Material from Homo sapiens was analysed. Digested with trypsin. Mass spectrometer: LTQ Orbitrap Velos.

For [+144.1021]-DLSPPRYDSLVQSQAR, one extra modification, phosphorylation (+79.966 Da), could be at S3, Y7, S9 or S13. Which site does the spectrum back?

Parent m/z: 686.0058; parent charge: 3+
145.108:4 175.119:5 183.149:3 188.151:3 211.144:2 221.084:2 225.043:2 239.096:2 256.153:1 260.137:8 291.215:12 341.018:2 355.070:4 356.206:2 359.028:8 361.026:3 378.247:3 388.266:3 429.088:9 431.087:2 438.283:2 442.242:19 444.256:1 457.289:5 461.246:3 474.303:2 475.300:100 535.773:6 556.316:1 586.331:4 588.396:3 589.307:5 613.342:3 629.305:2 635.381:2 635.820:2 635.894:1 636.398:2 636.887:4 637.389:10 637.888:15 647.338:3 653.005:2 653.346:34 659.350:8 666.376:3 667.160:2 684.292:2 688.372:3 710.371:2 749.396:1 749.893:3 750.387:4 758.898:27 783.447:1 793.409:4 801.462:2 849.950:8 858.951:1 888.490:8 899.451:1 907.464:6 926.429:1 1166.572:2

The residue carrying it is S3: [+144.1021]-DLS[+79.9663]PPRYDSLVQSQAR. There is a fit between y12^2 at 710.371, y13^2 at 758.898 and y10 at 1166.572 and S3, and none between y12^2 at 710.371, y13^2 at 758.898 and y10 at 1166.572 and Y7. ion(s): y12^2 at 710.371, y13^2 at 758.898 and y8 at 888.490 | fits: S3 | does not fit: S9. y5 at 589.307, y13^2 at 758.898 and y8 at 888.490 can be explained by S3 but not by S13.

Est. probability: 0.99
Assigned peaks:
| m/z | ion |
|---|---|
| 145.108 | intact tag |
| 175.119 | y1 |
| 260.137 | b1 |
| 356.206 | y3-H2O |
| 442.242 | b3-H3PO4 |
| 461.246 | y4 |
| 535.773 | b8-H3PO4^2 |
| 589.307 | y5 |
| 629.305 | internal PPRYD |
| 653.346 | p-H3PO4^3 |
| 688.372 | y6 |
| 710.371 | y12^2 |
| 749.396 | b12-H3PO4^2 |
| 749.893 | y13-H2O^2 |
| 750.387 | y13-NH3^2 |
| 758.898 | y13^2 |
| 783.447 | y7-H2O |
| 793.409 | y14-H3PO4^2 |
| 801.462 | y7 |
| 849.950 | y15-H3PO4^2 |
| 888.490 | y8 |
| 1166.572 | y10 |